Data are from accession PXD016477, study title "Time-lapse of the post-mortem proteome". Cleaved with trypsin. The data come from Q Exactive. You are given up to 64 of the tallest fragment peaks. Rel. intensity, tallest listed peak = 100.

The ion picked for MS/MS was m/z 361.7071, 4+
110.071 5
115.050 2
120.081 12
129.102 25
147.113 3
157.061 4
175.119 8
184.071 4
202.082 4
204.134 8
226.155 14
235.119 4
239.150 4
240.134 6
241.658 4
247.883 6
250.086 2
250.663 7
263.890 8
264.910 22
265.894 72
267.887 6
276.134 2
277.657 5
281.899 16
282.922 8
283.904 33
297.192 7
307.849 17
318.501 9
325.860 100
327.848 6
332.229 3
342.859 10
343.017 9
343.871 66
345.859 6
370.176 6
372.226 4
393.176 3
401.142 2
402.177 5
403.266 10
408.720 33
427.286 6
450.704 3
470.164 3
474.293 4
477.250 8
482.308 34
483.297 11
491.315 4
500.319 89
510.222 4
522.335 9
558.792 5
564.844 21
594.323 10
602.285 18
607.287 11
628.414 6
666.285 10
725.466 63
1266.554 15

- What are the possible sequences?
  1. SNNFQKPKPAKGK 99%

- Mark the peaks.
  immonium F at 120.08, y1-H2O at 129.10, y1 at 147.11, b2-H2O at 184.07, b2 at 202.08, y2 at 204.13, y5 2+ at 250.66, int KPA at 297.19, y3 at 332.23, y4 at 403.27, y8 2+ at 427.29, int QKPK at 482.31, y5-NH3 at 483.30, y9 2+ at 491.32, y5 at 500.32, y10 2+ at 564.84, y6 at 628.41, y7 at 725.47

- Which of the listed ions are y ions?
  y1, y2, y3, y4, y5, y6, y7, y8, y9 and y10.

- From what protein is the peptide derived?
  Myosin-4 (Myh4, Q5SX39), residues 563 to 575 (not unique: other genes encoding it, 2).